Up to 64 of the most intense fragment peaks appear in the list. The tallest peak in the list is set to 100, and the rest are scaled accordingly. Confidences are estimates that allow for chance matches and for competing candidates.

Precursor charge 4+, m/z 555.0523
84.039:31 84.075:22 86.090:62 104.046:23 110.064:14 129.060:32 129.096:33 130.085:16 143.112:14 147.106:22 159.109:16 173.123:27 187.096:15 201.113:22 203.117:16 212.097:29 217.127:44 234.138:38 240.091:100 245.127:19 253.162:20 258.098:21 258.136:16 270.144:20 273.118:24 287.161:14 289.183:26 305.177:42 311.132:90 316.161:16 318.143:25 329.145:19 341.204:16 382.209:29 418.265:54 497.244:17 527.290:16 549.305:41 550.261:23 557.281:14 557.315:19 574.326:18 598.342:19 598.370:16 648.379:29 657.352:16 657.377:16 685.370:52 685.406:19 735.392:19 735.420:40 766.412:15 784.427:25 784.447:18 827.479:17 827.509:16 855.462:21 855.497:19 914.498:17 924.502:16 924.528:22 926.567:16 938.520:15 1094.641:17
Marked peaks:
305.177 y3
418.265 y4
549.305 y5
648.379 y6
735.420 y7
329.145 b3
855.462 b8
685.370 b13++
130.085 y1-NH3
311.132 b3-H2O
497.244 b5-H2O
527.290 internal LREQ
ID: EQAVSALREQVASLSVMIASK - 0.90
Modified residues: none | Monoisotopic mass: 2216.1835 Da | Mass error: -1.5 ppm | Backbone bonds with an ion: 8 of 20 | Protein: ATP synthase subunit b (atpF, P37814) | Residues: 124-144 | Taxon: Bacillus subtilis | Precursor neutral mass: 2216.180 Da | Order taken from the database: E1-A3, V4-R8, E9-S13, A19-K21

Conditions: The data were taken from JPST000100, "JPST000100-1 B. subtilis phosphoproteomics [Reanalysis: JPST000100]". Organism of origin: Bacillus subtilis. Recorded for this sample: extract: phosphopeptide enrichment. Cleavage enzyme: trypsin. The spectra were recorded on TripleTOF 5600.